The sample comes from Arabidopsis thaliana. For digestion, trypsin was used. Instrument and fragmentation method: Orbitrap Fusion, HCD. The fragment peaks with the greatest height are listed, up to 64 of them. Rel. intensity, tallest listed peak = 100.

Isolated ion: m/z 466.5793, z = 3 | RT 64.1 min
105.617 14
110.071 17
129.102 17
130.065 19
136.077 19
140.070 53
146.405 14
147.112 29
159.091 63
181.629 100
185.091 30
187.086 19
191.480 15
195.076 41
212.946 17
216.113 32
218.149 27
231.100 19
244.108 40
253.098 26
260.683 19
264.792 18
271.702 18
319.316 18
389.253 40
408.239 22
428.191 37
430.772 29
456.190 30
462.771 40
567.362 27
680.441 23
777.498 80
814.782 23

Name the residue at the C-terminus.
Lysine (K)

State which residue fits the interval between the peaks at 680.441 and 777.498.
For a gap of 97.057, the match is proline (P), with residue mass 97.053.

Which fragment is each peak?
147.112 y1
218.149 y2
567.362 y5
680.441 y6
777.498 y7
389.253 y7²⁺
462.771 y8²⁺
231.100 b2
129.102 y1-H2O
430.772 y8-CH4SO²⁺
456.190 b4-H2O
110.071 imm(H)
159.091 imm(W)

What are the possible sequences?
{"ETGWM[Oxidation]PLHIVAK": "very strong, 99%"}

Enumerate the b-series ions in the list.
b2.

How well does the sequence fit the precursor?
Calculated m/z: 466.5797; error: -0.9 ppm.

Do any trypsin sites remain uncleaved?
Missed sites: 0.